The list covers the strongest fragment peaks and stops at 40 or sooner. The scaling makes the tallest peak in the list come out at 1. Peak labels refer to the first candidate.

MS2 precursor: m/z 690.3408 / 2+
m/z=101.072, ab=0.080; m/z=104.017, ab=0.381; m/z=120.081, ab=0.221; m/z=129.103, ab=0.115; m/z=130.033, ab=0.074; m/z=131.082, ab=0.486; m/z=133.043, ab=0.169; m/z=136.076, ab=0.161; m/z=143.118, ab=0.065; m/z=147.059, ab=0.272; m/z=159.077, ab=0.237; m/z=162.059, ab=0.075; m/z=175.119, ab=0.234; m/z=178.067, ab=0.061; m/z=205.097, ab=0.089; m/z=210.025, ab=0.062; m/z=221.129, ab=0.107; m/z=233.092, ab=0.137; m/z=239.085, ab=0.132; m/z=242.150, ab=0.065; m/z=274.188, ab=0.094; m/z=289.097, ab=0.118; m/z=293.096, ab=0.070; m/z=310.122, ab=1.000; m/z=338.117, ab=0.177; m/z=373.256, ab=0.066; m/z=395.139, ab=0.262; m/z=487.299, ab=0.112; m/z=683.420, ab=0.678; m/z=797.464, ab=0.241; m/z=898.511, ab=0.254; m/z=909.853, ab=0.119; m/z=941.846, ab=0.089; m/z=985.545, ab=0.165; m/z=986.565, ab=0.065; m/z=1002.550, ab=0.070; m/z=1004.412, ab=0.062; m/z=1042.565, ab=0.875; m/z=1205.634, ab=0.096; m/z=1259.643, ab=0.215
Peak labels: y1+ = 175.119, y2+ = 274.188, y3+ = 373.256, y4+ = 487.299, y6+ = 683.420, y7+ = 797.464, y8+ = 898.511, y9+ = 985.545, y10+ = 1042.565, y11+ = 1205.634, b2+ = 338.117, b3+ = 395.139, a1+ = 147.059, a2+ = 310.122, immonium Y = 136.076
Shortlist:
#1 C[Propionamide]YGSTNPVNVVR, probable
PTMs: propionamide on C1; Formula: C58H94N18O19S; Bond coverage: 10 of 11; Neutral mass: 1378.667 Da; Residues the ladder does not order: P7-V8

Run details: Cleavage enzyme: trypsin. The instrument was Q Exactive HF-X, and the fragmentation method was HCD.